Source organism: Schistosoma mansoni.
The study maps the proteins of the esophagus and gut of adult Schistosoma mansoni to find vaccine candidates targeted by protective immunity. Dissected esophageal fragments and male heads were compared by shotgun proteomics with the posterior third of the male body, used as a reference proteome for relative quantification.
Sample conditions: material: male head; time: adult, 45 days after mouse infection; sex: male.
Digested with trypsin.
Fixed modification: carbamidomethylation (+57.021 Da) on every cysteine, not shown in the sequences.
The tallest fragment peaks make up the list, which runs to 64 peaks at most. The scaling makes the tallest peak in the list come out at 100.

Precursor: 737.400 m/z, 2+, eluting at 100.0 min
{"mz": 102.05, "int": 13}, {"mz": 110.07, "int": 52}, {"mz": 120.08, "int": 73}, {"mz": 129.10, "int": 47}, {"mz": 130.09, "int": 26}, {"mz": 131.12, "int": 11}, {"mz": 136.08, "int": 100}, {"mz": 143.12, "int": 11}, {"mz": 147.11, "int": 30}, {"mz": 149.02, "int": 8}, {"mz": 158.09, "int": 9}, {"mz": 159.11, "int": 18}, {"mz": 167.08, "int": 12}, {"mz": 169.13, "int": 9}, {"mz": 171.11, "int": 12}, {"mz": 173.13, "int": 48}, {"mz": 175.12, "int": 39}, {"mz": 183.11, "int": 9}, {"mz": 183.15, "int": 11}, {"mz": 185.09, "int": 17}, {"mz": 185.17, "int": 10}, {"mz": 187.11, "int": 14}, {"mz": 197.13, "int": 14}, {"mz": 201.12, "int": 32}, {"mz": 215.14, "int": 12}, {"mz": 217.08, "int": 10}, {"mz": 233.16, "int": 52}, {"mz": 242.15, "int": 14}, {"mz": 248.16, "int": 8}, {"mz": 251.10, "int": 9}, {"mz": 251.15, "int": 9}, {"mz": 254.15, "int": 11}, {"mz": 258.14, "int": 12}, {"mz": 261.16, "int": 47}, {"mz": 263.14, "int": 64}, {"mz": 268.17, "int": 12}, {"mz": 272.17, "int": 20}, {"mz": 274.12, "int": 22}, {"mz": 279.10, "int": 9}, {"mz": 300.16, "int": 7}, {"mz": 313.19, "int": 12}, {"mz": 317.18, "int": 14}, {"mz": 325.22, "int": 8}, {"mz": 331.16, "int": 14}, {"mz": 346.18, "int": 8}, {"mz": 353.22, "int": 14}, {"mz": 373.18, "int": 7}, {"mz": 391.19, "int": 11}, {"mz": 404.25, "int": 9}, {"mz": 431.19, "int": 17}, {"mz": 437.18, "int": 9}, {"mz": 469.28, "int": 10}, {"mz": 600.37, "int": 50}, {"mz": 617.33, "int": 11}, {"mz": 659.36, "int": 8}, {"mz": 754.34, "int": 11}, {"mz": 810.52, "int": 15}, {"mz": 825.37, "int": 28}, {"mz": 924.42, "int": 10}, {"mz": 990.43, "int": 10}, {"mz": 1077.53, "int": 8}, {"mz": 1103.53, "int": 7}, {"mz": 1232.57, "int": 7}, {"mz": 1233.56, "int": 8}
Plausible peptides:
- SLYDGQPIPVGVTK (fairly high, 90%)
PTMs: none | Chemical formula: C67H108N16O21 | Monoisotopic mass: 1472.7875 Da | Cleavages seen: 6 of 13 | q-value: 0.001 | From protein: RUN domain-containing protein (A0A3Q0KCY5)
Interpreted peaks:
- y1, 147.11
- y2, 248.16
- y4, 404.25
- y6, 600.37
- y8, 810.52
- b2, 201.12
- y1-H2O, 129.10
- y1-NH3, 130.09
- b2-H2O, 183.11
- b3-H2O, 346.18
- a2, 173.13
- int(PVG), 254.15
- int(GVT), 258.14
- int(PVGV), 353.22
- Imm-Y, 136.08